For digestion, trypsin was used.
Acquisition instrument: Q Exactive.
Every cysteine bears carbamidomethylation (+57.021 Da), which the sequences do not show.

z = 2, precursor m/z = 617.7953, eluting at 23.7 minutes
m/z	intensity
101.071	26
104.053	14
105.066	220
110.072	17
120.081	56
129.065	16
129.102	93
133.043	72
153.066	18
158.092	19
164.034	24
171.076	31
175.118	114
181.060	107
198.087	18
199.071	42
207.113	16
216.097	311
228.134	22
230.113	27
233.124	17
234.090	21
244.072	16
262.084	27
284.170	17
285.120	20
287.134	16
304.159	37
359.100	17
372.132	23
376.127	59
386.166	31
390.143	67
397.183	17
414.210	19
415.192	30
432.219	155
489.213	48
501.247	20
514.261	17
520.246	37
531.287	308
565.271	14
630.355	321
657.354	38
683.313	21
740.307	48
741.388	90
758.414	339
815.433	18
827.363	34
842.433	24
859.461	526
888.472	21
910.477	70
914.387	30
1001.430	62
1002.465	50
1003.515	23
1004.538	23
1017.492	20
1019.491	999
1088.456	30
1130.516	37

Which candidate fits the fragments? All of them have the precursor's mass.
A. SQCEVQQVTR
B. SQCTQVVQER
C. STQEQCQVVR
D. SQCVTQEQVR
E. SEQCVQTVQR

It's B: SQCTQVVQER. Matched b and y ions stand at 5 for A, 10 for B, 1 for C, 6 for D and 1 for E.

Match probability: 99%
Peak identities: 175.118 = y1, 304.159 = y2, 432.219 = y3, 531.287 = y4, 630.355 = y5, 758.414 = y6, 859.461 = y7, 1019.491 = y8, 216.097 = b2, 376.127 = b3, 158.092 = y1-NH3, 287.134 = y2-NH3, 414.210 = y3-H2O, 415.192 = y3-NH3, 514.261 = y4-NH3, 741.388 = y6-NH3, 842.433 = y7-NH3, 1002.465 = y8-NH3, 501.247 = y8-H2O(2+), 1130.516 = y9-NH3, 565.271 = y9-H2O(2+), 198.087 = b2-H2O, 199.071 = b2-NH3, 359.100 = b3-NH3, 228.134 = int(QV), 230.113 = int(TQ), 234.090 = int(CT-CO), 262.084 = int(CT), 372.132 = int(QCT-H2O), 390.143 = int(QCT), 489.213 = int(CTQV), 101.071 = immonium Q, 133.043 = immonium C(cam)
Apparently also in the isolation window: FSSSSGYGGGSSR/2 at m/z 618.27, with 520.246 = y6, 683.313 = y7, 827.363 = y9, 1001.430 = y11, 1088.456 = y12